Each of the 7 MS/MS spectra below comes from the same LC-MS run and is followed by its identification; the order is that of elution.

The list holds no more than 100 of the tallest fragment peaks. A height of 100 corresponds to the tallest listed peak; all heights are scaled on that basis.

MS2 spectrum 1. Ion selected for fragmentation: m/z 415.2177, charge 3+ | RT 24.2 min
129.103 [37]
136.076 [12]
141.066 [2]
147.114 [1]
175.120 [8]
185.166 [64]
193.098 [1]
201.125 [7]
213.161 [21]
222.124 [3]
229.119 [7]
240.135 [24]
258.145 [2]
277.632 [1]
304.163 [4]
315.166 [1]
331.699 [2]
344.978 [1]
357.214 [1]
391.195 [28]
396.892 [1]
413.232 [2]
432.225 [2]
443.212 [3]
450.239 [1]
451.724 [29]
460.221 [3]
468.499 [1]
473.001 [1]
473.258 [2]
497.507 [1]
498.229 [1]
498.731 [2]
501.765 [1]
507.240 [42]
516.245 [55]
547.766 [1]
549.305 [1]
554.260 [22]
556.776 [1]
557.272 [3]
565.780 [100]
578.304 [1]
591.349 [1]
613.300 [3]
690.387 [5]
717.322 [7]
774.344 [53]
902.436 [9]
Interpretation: IVEKGYYSER, 0.99
Labelled peaks: 136.076 is imm Y; 175.120 is y1; 185.166 is a2; 201.125 is internal VE-CO; 213.161 is b2; 229.119 is internal VE; 240.135 is internal EK-H2O; 258.145 is internal EK; 277.632 is y4^2; 304.163 is y2; 315.166 is internal EKG; 357.214 is internal VEK; 391.195 is y3; 443.212 is y7-NH3^2; 451.724 is y7^2; 507.240 is y8-H2O^2; 516.245 is y8^2; 554.260 is y4; 556.776 is y9-H2O^2; 557.272 is y9-NH3^2; 565.780 is y9^2; 690.387 is b6; 717.322 is y5; 774.344 is y6; 902.436 is y7

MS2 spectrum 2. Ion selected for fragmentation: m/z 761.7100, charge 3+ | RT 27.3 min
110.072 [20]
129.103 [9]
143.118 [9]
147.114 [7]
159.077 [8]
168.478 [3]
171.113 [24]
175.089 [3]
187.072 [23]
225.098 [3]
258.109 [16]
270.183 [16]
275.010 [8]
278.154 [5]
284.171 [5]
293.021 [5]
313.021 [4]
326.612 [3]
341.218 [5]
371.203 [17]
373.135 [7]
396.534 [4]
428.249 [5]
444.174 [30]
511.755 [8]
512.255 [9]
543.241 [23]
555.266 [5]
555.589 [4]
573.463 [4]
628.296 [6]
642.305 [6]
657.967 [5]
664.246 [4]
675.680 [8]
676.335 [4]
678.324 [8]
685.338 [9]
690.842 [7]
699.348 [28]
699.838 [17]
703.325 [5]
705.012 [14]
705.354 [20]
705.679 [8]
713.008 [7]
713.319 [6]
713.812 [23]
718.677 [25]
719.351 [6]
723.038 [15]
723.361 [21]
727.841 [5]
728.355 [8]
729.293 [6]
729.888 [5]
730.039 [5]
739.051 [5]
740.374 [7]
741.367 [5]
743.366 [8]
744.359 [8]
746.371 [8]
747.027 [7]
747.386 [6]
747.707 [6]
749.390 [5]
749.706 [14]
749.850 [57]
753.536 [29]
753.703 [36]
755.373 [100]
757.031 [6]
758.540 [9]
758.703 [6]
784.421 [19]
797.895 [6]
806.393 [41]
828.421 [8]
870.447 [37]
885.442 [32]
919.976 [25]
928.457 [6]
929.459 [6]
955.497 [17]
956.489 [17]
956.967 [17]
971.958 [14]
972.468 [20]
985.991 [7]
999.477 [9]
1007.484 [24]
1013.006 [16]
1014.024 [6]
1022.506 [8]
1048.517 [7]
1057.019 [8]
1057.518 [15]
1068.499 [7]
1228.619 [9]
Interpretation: AVVASSR(+0.98)LGSASSSHGSIQESHK, 0.90
Labelled peaks: 110.072 is imm H; 129.103 is y1-H2O; 143.118 is a2; 147.114 is y1; 171.113 is b2; 270.183 is b3; 284.171 is y2; 341.218 is b4; 371.203 is y3; 428.249 is b5; 511.755 is y9^2; 512.255 is y9^2 M+1; 555.266 is y10^2; 628.296 is y5; 642.305 is y12^2; 690.842 is b15-H2O^2; 705.012 is y21^3; 719.351 is b16-H2O^2; 728.355 is b16^2; 749.850 is y15^2; 806.393 is y16^2; 828.421 is y7; 885.442 is y8; 928.457 is y18^2; 956.967 is b20^2; 971.958 is y19^2; 972.468 is y19^2 M+1; 1007.484 is y20^2; 1022.506 is y9; 1048.517 is y21-NH3^2; 1057.019 is y21^2; 1057.518 is y21^2 M+1

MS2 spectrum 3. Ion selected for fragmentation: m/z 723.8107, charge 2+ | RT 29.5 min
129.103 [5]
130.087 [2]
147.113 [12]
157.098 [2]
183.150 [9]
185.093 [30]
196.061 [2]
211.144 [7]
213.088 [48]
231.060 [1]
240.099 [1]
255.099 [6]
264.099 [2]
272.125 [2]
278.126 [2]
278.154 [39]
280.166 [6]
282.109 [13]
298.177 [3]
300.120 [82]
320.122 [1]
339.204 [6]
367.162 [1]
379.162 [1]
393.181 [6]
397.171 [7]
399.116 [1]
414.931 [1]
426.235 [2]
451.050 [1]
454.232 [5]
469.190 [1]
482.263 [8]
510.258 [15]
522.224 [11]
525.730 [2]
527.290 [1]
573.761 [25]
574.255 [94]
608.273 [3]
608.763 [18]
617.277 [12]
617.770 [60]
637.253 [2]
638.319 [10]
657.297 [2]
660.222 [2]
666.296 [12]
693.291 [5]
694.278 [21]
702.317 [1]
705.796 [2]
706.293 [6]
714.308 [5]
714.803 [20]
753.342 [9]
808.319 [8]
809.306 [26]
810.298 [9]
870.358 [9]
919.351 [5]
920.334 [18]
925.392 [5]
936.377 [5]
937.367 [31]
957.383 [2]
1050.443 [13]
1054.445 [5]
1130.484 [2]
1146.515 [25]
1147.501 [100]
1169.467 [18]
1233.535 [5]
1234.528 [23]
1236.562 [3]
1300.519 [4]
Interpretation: DPSPIQDGN(+0.98)EDMK, 0.99
Labelled peaks: 129.103 is y1-H2O; 130.087 is y1-NH3; 147.113 is y1; 183.150 is internal PI-CO; 185.093 is a2; 211.144 is internal PI; 213.088 is b2; 272.125 is a3; 278.154 is y2; 280.166 is internal SPI-H2O; 282.109 is b3-H2O; 298.177 is internal SPI; 300.120 is b3; 339.204 is internal PIQ; 379.162 is b4-H2O; 393.181 is y3; 397.171 is b4; 426.235 is internal SPIQ; 454.232 is internal PIQD; 469.190 is y8^2; 482.263 is a5; 510.258 is b5; 522.224 is y4; 525.730 is y9^2; 574.255 is y10^2; 608.763 is y11-H2O^2; 617.770 is y11^2; 637.253 is y5; 638.319 is b6; 657.297 is y12-H2O^2; 666.296 is y12^2; 694.278 is y6; 714.803 is parent-H2O^2; 753.342 is b7; 809.306 is y7; 919.351 is y8-H2O; 920.334 is y8-NH3; 925.392 is b9; 937.367 is y8; 1050.443 is y9; 1054.445 is b10; 1130.484 is y10-NH3; 1147.501 is y10; 1169.467 is b11; 1234.528 is y11; 1300.519 is b12

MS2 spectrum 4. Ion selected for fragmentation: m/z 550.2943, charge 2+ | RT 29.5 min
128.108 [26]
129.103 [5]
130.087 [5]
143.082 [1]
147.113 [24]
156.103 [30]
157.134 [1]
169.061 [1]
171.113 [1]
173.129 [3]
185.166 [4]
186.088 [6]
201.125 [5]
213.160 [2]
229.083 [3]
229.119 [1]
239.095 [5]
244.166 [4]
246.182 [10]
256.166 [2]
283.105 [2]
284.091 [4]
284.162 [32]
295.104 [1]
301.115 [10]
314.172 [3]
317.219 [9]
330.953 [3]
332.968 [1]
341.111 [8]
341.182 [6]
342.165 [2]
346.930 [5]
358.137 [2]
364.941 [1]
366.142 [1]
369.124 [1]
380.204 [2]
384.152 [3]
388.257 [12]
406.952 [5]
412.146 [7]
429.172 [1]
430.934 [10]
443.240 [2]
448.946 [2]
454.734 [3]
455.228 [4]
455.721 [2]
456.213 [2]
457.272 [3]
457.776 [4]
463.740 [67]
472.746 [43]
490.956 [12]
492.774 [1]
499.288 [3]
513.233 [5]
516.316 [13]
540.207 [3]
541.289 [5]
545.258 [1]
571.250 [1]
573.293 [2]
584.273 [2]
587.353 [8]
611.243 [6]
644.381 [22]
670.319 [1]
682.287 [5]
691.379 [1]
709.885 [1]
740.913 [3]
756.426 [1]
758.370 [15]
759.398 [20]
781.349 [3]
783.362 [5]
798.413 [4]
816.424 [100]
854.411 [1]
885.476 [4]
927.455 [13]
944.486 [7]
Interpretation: (+42.01)-IQGDGAQAAVK, 0.99
Labelled peaks: 128.108 is a1; 129.103 is y1-H2O; 130.087 is y1-NH3; 143.082 is internal AA; 147.113 is y1; 156.103 is b1; 171.113 is internal AV; 186.088 is internal QG; 246.182 is y2; 256.166 is a2; 284.162 is b2; 301.115 is internal QGD; 317.219 is y3; 341.182 is b3; 358.137 is internal QGDG; 380.204 is y8^2; 388.257 is y4; 456.213 is b4; 463.740 is y10-H2O^2; 472.746 is y10^2; 499.288 is y5-NH3; 513.233 is b5; 516.316 is y5; 541.289 is parent-H2O^2; 584.273 is b6; 587.353 is y6; 644.381 is y7; 759.398 is y8; 783.362 is b8; 798.413 is y9-H2O; 816.424 is y9; 854.411 is b9; 927.455 is y10-NH3; 944.486 is y10

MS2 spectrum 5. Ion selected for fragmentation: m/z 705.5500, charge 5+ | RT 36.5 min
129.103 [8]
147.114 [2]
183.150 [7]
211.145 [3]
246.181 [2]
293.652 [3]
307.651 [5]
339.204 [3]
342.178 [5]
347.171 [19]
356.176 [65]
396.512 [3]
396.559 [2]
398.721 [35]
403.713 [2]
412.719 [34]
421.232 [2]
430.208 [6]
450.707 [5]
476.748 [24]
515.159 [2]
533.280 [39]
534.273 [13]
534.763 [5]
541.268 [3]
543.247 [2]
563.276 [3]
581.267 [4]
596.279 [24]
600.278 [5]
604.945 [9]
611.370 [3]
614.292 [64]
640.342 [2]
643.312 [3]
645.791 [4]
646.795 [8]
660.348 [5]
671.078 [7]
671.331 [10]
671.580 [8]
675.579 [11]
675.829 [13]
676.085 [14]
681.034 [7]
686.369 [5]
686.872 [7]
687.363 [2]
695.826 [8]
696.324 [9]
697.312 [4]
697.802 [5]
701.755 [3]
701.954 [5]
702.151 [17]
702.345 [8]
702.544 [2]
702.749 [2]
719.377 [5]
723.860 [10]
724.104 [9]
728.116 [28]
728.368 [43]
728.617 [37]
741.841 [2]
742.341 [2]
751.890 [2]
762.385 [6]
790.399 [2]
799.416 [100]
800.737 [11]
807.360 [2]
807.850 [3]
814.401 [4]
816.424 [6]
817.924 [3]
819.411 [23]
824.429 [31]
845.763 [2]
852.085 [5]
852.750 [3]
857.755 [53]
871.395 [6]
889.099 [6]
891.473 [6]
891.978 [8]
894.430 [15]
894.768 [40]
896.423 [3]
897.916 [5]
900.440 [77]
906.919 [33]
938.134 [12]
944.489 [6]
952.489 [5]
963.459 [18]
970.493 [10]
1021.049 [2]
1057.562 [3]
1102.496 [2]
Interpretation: ASRDPSPIQDGNEDMKAIPEGEKIQGDGAQAAVK via the M+1 peak, 0.90
Labelled peaks: 129.103 is y1-H2O; 147.114 is y1; 183.150 is internal PI-CO; 211.145 is internal PI; 246.181 is y2; 307.651 is b6^2; 339.204 is internal PIQ; 342.178 is internal AQAA; 347.171 is b7-H2O^2; 356.176 is b7^2; 403.713 is b8-H2O^2; 412.719 is b8^2; 430.208 is b4; 476.748 is b9^2; 533.280 is y16^3; 541.268 is internal PEGEK; 581.267 is b16^3; 596.279 is b6-H2O; 604.945 is b17^3; 614.292 is b6; 681.034 is y20^3; 686.369 is y14^2; 686.872 is y14^2 M+1; 701.755 is parent-H2O^5; 701.954 is parent-NH3^5; 702.151 is parent-NH3^5 M+1; 702.345 is parent-NH3^5 M+2; 702.544 is parent-NH3^5 M+3; 719.377 is y21^3; 762.385 is y22^3; 799.416 is y16^2; 816.424 is y9; 819.411 is y24^3; 824.429 is b8; 857.755 is y25^3; 871.395 is b16^2; 891.473 is y18^2; 891.978 is y18^2 M+1; 897.916 is b17-H2O^2; 900.440 is y26^3; 906.919 is b17^2; 938.134 is y27^3; 944.489 is y10; 952.489 is b9; 963.459 is b18^2; 970.493 is y28^3; 1021.049 is y20^2; 1057.562 is y11

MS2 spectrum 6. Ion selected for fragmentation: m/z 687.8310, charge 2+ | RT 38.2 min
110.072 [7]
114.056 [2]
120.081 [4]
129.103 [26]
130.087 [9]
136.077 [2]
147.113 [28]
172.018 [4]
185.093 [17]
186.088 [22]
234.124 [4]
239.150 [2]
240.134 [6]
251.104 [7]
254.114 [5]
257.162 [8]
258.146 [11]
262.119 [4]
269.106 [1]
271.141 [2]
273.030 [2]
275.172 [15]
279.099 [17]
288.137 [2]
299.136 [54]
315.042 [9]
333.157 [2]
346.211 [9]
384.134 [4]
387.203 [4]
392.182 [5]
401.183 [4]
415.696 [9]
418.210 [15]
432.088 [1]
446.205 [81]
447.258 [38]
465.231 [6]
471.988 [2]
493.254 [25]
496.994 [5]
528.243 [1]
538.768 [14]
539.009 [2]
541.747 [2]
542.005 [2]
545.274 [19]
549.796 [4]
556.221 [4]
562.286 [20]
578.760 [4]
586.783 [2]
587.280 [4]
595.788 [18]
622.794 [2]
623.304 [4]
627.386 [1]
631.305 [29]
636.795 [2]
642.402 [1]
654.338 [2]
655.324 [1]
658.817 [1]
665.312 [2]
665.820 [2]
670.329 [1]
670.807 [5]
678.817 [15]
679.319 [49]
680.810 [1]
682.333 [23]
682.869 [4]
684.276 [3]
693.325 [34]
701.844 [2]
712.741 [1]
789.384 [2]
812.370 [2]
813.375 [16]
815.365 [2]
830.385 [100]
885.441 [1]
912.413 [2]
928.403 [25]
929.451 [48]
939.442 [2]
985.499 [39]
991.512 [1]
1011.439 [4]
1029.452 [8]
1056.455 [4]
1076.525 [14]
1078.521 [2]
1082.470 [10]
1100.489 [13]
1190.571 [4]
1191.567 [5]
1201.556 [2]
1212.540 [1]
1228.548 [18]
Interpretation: (+42.01)-AANFVHMDTAQK, 0.99
Labelled peaks: 110.072 is imm H; 114.056 is b1; 120.081 is imm F; 129.103 is y1-H2O; 130.087 is y1-NH3; 147.113 is y1; 185.093 is b2; 186.088 is internal AN; 234.124 is internal NF-CO; 257.162 is y2-H2O; 258.146 is y2-NH3; 262.119 is internal NF; 269.106 is internal HM; 271.141 is a3; 275.172 is y2; 299.136 is b3; 333.157 is b6-NH3^2; 346.211 is y3; 384.134 is internal HMD; 415.696 is y7^2; 418.210 is a4; 446.205 is b4; 447.258 is y4; 465.231 is y8^2; 528.243 is b5-NH3; 538.768 is y9^2; 541.747 is b10-H2O^2; 545.274 is b5; 562.286 is y5; 586.783 is y10-H2O^2; 587.280 is y10-NH3^2; 595.788 is y10^2; 622.794 is y11-NH3^2; 631.305 is y11^2; 654.338 is a6; 665.312 is b6-NH3; 679.319 is parent-NH3^2; 682.333 is b6; 693.325 is y6; 812.370 is y7-H2O; 813.375 is b7; 830.385 is y7; 928.403 is b8; 929.451 is y8; 1011.439 is b9-H2O; 1029.452 is b9; 1076.525 is y9; 1082.470 is b10-H2O; 1100.489 is b10; 1190.571 is y10; 1191.567 is y10 M+1; 1228.548 is b11

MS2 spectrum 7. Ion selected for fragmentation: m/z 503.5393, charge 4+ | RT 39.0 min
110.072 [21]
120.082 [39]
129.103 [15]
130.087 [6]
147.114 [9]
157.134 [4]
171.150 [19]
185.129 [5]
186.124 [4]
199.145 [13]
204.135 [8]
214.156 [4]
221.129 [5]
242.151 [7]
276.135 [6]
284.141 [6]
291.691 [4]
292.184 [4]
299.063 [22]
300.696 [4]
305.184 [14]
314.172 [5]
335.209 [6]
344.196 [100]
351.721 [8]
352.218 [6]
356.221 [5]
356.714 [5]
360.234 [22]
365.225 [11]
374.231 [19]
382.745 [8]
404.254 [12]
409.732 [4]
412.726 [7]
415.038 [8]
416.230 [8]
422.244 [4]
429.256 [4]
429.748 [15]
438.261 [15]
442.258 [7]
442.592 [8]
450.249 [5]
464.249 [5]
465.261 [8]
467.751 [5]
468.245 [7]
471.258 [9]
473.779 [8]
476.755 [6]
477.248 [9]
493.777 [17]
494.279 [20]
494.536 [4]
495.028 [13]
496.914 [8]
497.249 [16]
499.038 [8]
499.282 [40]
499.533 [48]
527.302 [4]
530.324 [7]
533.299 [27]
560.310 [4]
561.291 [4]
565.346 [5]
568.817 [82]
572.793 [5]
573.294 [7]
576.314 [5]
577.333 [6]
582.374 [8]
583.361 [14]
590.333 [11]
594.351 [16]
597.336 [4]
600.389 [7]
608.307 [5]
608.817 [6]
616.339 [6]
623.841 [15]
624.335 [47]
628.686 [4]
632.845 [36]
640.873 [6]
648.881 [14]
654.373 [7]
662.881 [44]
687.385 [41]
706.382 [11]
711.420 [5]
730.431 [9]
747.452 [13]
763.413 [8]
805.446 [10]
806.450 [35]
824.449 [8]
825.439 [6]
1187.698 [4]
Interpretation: KRLTTFQALQHPWVTGK, 0.99
Labelled peaks: 110.072 is imm H; 120.082 is imm F; 129.103 is y1-H2O; 130.087 is y1-NH3; 147.114 is y1; 157.134 is internal AL-CO; 185.129 is internal AL; 186.124 is y2-H2O; 204.135 is y2; 214.156 is internal LQ-CO; 242.151 is internal LQ; 276.135 is internal FQ; 284.141 is internal PW; 291.691 is b5-H2O^2; 292.184 is b5-NH3^2; 300.696 is b5^2; 305.184 is y3; 344.196 is y6^2; 365.225 is b6-H2O^2; 374.231 is b6^2; 404.254 is y4; 412.726 is y7^2; 429.256 is b7-H2O^2; 429.748 is b7-NH3^2; 438.261 is b7^2; 442.258 is b11^3; 442.592 is b11^3 M+1; 450.249 is internal ALQH; 465.261 is b8-NH3^2; 467.751 is y8-H2O^2; 468.245 is y8-NH3^2; 471.258 is y12^3; 473.779 is b8^2; 476.755 is y8^2; 499.038 is parent-H2O^4; 499.282 is parent-NH3^4; 499.533 is parent-NH3^4 M+1; 530.324 is b9^2; 533.299 is y9^2; 568.817 is y10^2; 576.314 is y15^3; 582.374 is b5-H2O; 583.361 is b5-NH3; 590.333 is y5; 594.351 is b10^2; 600.389 is b5; 623.841 is y11-H2O^2; 624.335 is y11-NH3^2; 632.845 is y11^2; 654.373 is b11-NH3^2; 662.881 is b11^2; 687.385 is y6; 706.382 is y12^2; 730.431 is b6-NH3; 747.452 is b6; 824.449 is y7; 1187.698 is b10

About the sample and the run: The biological source of the sample is Homo sapiens. Digestion was done with trypsin. Fragmented using HCD.